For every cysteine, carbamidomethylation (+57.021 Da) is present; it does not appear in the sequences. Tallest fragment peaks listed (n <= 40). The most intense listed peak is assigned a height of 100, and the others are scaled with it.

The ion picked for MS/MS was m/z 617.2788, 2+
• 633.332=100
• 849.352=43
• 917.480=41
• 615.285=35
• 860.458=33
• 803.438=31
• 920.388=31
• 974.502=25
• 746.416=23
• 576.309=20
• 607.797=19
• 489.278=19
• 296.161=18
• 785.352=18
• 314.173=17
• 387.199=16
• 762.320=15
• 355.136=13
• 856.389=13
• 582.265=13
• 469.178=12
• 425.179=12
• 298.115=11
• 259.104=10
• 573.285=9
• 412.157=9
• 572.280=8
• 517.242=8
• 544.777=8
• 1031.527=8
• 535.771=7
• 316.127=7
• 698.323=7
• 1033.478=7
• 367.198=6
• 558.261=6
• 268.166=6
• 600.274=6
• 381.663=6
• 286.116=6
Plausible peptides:
- EALASM[Oxidation]GGNPDR 99%
Explained intensity: 37%; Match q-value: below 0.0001; Protein match: Aconitate hydratase (acnA, Q1DCK3); Order not shown by the fragments: E1-A2, G8-N9, P10-R12
Peak annotations:
m/z 387.199: y3
m/z 558.261: y5
m/z 615.285: y6
m/z 762.320: y7
m/z 381.663: y7 2+
m/z 849.352: y8
m/z 425.179: y8 2+
m/z 920.388: y9
m/z 1033.478: y10
m/z 517.242: y10 2+
m/z 314.173: b3
m/z 698.323: y7-CH4SO
m/z 785.352: y8-CH4SO
m/z 856.389: y9-CH4SO
m/z 296.161: b3-H2O
m/z 367.198: b4-H2O

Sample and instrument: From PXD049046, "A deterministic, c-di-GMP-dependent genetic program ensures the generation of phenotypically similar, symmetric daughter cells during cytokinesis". Sample source (organism): Myxococcus xanthus. Experimental condition: material: cells; treatment: biotin 100 µM and cephalexin 35 µg/ml; time: 4 h; medium: 1% CTT liquid medium; extract: streptavidin enrichment of biotinylated proteins, on-bead tryptic digest. Digested with trypsin. The instrument was Orbitrap Exploris 480, and the fragmentation method was HCD.